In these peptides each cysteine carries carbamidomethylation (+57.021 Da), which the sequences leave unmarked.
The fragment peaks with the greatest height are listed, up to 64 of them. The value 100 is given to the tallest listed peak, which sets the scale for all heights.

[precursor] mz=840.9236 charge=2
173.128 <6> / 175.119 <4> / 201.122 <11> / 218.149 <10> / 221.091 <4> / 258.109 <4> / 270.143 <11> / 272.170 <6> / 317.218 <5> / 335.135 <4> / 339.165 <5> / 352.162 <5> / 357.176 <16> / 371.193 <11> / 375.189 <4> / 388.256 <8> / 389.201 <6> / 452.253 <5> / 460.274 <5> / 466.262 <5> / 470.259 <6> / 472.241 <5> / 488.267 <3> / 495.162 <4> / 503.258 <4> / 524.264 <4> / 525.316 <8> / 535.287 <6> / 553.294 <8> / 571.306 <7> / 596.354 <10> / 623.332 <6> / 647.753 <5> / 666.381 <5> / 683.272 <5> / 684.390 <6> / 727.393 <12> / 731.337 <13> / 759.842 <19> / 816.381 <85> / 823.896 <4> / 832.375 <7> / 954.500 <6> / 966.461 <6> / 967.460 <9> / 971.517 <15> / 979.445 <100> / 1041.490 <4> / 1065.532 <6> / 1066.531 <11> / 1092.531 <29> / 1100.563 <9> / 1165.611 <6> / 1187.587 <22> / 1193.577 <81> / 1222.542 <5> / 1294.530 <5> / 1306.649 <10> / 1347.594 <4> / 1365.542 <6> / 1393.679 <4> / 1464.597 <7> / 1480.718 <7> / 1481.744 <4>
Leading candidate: VTSSITIYPSESSGPR
Est. probability: 99%
PTMs: none
Theoretical neutral mass: 1679.8366 Da
Cleavages seen: 10 of 15
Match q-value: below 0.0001
Neutral mass: 1679.833 Da
Interpreted peaks: a2 173.128, y1 175.119, b2 201.122, b3-H2O 270.143, y2 272.170, b4-H2O 357.176, b4 375.189, internal-TSSI 389.201, a5 460.274, b5-H2O 470.259, b5 488.267, y5 503.258, b6-H2O 571.306, b7-H2O 684.390, y8 816.381, y9 979.445, y10 1092.531, y11 1193.577, y12 1306.649, y13 1393.679, y14 1480.718

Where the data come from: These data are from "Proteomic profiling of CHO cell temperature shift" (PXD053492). Source species: Cricetulus griseus. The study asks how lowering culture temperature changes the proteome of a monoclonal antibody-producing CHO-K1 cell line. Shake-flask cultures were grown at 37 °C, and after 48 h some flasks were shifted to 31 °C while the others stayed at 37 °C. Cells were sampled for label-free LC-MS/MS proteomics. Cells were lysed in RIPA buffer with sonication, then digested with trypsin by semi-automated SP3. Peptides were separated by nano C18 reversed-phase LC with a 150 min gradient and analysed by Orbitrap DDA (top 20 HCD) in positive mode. The peptides come from proteins digested with trypsin. Instrument: Orbitrap Eclipse, HCD.